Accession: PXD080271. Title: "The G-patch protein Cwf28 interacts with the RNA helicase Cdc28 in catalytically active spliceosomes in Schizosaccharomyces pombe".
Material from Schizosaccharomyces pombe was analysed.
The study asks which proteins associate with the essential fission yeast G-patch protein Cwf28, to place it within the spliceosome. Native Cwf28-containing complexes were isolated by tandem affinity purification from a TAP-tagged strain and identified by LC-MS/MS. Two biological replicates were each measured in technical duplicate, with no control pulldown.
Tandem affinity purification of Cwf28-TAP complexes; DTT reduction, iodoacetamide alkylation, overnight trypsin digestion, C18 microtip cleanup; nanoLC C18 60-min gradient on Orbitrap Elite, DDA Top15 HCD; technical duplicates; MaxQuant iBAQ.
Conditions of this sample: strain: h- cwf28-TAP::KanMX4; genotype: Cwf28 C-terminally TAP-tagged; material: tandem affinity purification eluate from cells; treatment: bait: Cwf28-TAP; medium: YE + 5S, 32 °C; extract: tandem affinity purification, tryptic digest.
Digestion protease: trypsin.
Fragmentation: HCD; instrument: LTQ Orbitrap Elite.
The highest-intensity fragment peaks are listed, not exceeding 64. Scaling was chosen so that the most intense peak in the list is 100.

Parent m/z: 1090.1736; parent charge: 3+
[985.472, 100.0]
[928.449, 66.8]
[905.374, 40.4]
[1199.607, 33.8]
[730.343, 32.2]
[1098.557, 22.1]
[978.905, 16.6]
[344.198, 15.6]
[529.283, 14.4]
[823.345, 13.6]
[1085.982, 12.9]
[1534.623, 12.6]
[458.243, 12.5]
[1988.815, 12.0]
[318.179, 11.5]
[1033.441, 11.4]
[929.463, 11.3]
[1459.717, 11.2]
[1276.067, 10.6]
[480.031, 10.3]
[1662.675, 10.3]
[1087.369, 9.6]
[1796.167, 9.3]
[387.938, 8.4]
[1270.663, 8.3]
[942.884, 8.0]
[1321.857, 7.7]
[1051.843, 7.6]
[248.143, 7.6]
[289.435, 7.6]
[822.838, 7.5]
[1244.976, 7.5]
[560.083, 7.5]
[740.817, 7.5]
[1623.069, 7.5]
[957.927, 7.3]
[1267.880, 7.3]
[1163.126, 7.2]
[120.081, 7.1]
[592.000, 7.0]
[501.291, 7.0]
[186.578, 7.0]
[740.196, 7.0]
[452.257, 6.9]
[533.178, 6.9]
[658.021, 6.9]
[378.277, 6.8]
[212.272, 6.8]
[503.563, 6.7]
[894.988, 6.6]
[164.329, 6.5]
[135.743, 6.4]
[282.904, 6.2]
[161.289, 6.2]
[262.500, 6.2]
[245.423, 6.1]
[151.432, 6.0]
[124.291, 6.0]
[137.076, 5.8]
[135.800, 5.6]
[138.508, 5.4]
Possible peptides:
#1 GLVGMAC[Carbamidomethyl]TENEGNNSQFFITLGPTPEWNGK 90%
Modifications: carbamidomethylation on C7 | Chemical formula: C142H214N38O47S2 | Precursor error: +0.8 ppm | Bonds covered: 11 of 29 | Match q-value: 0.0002 | Source protein: Peptidylprolyl isomerase cyp7 (cyp7, O42941) | Position in protein: 97-126 | Species: Schizosaccharomyces pombe | Observed mass: 3267.499 Da | Order taken from the database: G1-M5, C7-N10, E11-S15, F17-I19, P23-T24, P25-W27, N28-K30
Assignments: 120.081 imm(F), 318.179 y3, 458.243 b5, 529.283 b6, 730.343 y6, 928.449 y8, 985.472 y9, 1033.441 b10, 1098.557 y10, 1199.607 y11, 1534.623 b15, 1662.675 b16